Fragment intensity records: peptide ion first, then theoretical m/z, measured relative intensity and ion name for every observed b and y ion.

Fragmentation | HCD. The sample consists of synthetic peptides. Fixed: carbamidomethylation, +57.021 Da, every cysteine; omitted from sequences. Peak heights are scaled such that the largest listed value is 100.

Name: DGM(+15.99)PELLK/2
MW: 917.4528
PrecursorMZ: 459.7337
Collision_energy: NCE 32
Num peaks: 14
147.1128 26 y1
173.0557 24 b2
260.1969 14 y2
300.1918 5 y5++
320.0911 24 b3
373.2809 14 y3
373.7095 6 y6++
502.3235 5 y4
546.1865 2 b5
599.3763 100 y5
659.2705 2 b6
746.4117 5 y6
772.3546 1 b7
803.4332 13 y7

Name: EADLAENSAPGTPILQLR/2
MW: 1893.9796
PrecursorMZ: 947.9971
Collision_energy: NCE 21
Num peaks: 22
175.1190 4 y1
288.2030 4 y2
316.1139 3 b3
416.2616 6 y3
429.1980 4 b4
500.2351 9 b5
529.3456 5 y4
629.2777 7 b6
739.4825 23 y6
743.3206 4 b7
790.4437 2 y15++
830.3527 10 b8
847.9572 1 y16++
897.5516 2 y8
901.3898 29 b9
994.6044 100 y9
1065.6415 15 y10
1152.6736 9 y11
1156.5117 7 b12
1266.7164 10 y12
1395.7590 8 y13
1466.7961 4 y14

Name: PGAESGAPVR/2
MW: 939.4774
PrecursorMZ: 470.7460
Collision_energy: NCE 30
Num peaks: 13
155.0815 44 b2
175.1190 12 y1
226.1186 38 b3
355.1612 26 b4
371.2401 13 y3
442.1932 5 b5
442.2773 6 y4
499.2987 35 y5
570.2518 5 b7
586.3307 79 y6
715.3734 38 y7
786.4105 43 y8
843.4319 100 y9

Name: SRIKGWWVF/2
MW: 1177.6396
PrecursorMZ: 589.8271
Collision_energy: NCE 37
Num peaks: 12
166.0863 100 y1
244.1404 9 b2
265.1547 17 y2
357.2245 7 b3
364.7137 11 b6++
457.7534 21 b7++
485.3195 18 b4
507.2876 8 b8++
542.3409 15 b5
728.4202 42 b6
914.4995 37 b7
1013.5679 7 b8

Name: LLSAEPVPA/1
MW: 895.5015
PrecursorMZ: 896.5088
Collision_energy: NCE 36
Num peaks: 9
187.1077 100 y2
227.1754 14 b2
286.1761 2 y3
314.2074 10 b3
383.2289 1 y4
385.2445 2 b4
514.2871 3 b5
611.3399 2 b6
710.4083 1 b7

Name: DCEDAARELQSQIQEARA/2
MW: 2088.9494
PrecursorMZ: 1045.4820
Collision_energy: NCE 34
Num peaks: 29
246.1561 9 y2
276.0649 13 b2
317.1932 42 y3
405.1075 6 b3
446.2358 6 y4
520.1344 9 b4
574.2944 8 y5
591.1715 6 b5
638.2672 1 b11++
662.2086 3 b6
687.3784 7 y6
714.8813 2 y12++
750.3999 21 y13++
785.9185 100 y14++
815.4370 4 y7
818.3098 6 b7
843.4319 20 y15++
902.4690 10 y8
907.9532 3 y16++
947.3524 3 b8
987.9685 83 y17++
1000.9581 14 b17++
1030.5276 9 y9
1060.4364 3 b9
1143.6117 8 y10
1188.4950 4 b10
1272.6543 6 y11
1403.5856 2 b12
1516.6697 2 b13

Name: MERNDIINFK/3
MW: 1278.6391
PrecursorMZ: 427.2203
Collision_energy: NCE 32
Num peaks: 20
147.1128 31 y1
261.0904 3 b2
261.1577 1 y4++
266.1208 1 b4++
294.1812 58 y2
323.6343 29 b5++
380.1763 1 b6++
408.2242 45 y3
417.1915 4 b3
510.2853 12 y8++
521.3082 56 y4
531.2344 5 b4
574.8066 35 y9++
634.3923 7 y5
646.2614 100 b5
749.4192 1 y6
759.3454 14 b6
863.4622 1 y7
872.4294 1 b7
986.4724 2 b8

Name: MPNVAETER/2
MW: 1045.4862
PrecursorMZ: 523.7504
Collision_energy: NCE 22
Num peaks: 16
175.1190 4 y1
229.1005 7 b2
304.1616 1 y2
343.1435 7 b3
405.2092 4 y3
409.7038 5 y7++
442.2119 16 b4
458.2302 100 y8++
513.2490 4 b5
534.2518 8 y4
605.2889 42 y5
642.2916 2 b6
704.3574 9 y6
818.4003 26 y7
872.3818 1 b8
915.4531 24 y8

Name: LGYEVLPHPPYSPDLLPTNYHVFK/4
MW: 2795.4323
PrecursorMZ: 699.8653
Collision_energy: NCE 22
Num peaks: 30
147.1128 5 y1
171.1128 14 b2
294.1812 5 y2
334.1761 9 b3
454.7349 4 y7++
463.2187 12 b4
503.2613 100 y8++
503.7715 44 b9++
559.8033 7 y9++
562.2871 14 b5
616.3453 5 y10++
629.9929 8 y16+++
693.3719 4 y5
708.0301 18 y18+++
745.7247 10 y19+++
778.7476 30 y20+++
783.3854 31 b14++
807.4148 5 y6
821.7618 18 y21+++
839.9274 45 b15++
876.1162 14 y22+++
895.1234 19 y23+++
896.4694 14 b16++
908.4625 7 y7
909.4828 7 b8
944.4856 8 y16++
944.9958 7 b17++
1005.5153 63 y8
1006.5356 34 b9
1118.5994 5 y9

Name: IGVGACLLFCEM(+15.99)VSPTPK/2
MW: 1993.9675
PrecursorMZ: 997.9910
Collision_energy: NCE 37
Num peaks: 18
147.1128 13 y1
171.1128 20 b2
244.1656 100 y2
270.1812 3 b3
327.2027 7 b4
345.2133 9 y3
398.2398 15 b5
442.2660 34 y4
529.2980 54 y5
558.2704 11 b6
628.3665 15 y6
671.3545 7 b7
775.4019 6 y7
904.4445 6 y8
1064.4751 11 y9
1211.5435 15 y10
1324.6276 2 y11
1437.7117 2 y12

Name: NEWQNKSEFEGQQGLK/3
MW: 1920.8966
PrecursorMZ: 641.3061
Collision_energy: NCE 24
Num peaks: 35
147.1128 5 y1
244.0928 30 b2
260.1969 1 y2
315.6821 1 y6++
317.2183 5 y3
380.2034 2 y7++
400.6879 1 b6++
430.1721 10 b3
444.2039 2 b7++
445.2769 3 y4
453.7376 12 y8++
508.7253 5 b8++
518.2589 1 y9++
558.2307 3 b4
573.3355 3 y5
582.2595 4 b9++
625.8224 4 y11++
630.3569 37 y6
646.7808 3 b10++
672.2736 1 b5
682.8439 19 y12++
746.8732 29 y13++
759.3995 22 y7
800.3686 1 b6
839.9128 100 y14++
887.4006 2 b7
888.4028 2 b15++
904.4341 4 y15++
906.4680 20 y8
1016.4432 9 b8
1035.5105 5 y9
1122.5426 6 y10
1163.5116 2 b9
1349.5757 1 b11
1364.6804 1 y12